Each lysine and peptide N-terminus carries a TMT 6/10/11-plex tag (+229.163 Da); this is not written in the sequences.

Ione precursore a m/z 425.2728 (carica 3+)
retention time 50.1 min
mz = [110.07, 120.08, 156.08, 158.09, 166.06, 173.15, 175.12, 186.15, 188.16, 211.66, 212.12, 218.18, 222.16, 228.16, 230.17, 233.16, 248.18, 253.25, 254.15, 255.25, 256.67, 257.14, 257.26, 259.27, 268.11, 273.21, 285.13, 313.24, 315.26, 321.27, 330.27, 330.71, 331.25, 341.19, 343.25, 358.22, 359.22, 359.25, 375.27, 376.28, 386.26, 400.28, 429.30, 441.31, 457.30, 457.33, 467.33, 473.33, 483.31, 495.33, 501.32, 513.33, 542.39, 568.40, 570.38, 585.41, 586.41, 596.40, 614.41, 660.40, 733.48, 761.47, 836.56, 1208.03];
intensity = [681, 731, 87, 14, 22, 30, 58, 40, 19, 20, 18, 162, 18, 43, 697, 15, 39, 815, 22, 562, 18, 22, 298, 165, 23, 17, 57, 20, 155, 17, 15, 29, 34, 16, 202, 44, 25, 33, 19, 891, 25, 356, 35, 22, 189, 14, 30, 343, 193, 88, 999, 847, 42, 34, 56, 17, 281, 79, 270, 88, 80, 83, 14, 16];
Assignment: LGTIFHK [65%] / IGTLFHK [35%]
Leucine and isoleucine cannot be told apart here.
Peak labels (first sequence):
* 110.07 = H immonium
* 120.08 = F immonium
* 230.17 = intact tag
* 257.14 = internal FH-CO
* 285.13 = internal FH
* 315.26 = a(1)
* 330.71 = y(3)++
* 343.25 = b(1)
* 359.25 = y(1)-NH3
* 376.28 = y(1)
* 400.28 = b(2)
* 473.33 = a(3)
* 483.31 = b(3)-H2O
* 495.33 = y(2)-H2O
* 501.32 = b(3)
* 513.33 = y(2)
* 586.41 = a(4)
* 596.40 = b(4)-H2O
* 614.41 = b(4)
* 660.40 = y(3)
* 733.48 = a(5)
* 761.47 = b(5)

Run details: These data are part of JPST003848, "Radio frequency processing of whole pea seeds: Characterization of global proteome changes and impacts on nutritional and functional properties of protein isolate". The sample analysed here came from Lathyrus oleraceus subsp. oleraceus. Sample conditions: material: seed protein isolate. The protease used was trypsin. Instrument for these spectra: Q Exactive.